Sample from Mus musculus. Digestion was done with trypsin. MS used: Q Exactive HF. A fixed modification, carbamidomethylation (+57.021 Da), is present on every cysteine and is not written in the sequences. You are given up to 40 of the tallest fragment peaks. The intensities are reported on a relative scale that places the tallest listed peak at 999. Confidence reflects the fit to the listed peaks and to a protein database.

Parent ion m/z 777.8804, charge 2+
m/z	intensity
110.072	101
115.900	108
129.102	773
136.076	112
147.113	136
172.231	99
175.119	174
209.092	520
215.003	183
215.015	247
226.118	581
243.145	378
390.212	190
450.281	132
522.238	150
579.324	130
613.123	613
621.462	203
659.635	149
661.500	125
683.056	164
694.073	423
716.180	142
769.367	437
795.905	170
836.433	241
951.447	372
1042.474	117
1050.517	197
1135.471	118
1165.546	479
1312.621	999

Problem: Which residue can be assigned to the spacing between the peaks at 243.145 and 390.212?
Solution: Observed 147.067, residue mass 147.068, matched to phenylalanine (F).

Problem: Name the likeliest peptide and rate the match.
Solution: NKFDVDAADEKFR
Probability correct: 99%
Runners-up: none

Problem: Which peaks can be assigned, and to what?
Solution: y1 = 175.119, y3 = 450.281, y4 = 579.324, y8 = 951.447, y9 = 1050.517, y10 = 1165.546, y11 = 1312.621, b2 = 243.145, b3 = 390.212, b2-NH3 = 226.118, prec-NH3++ = 769.367

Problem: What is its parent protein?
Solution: 5'-3' exoribonuclease 2 (Xrn2, Q9DBR1), residues 523 to 535.

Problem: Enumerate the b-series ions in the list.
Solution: b2 and b3.

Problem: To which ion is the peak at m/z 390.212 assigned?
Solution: m/z 390.212 is due to b3, that is, the first 3 residues (NKF), charge 1+.

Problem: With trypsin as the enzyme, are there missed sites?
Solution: The peptide has 2, after K2 and K11.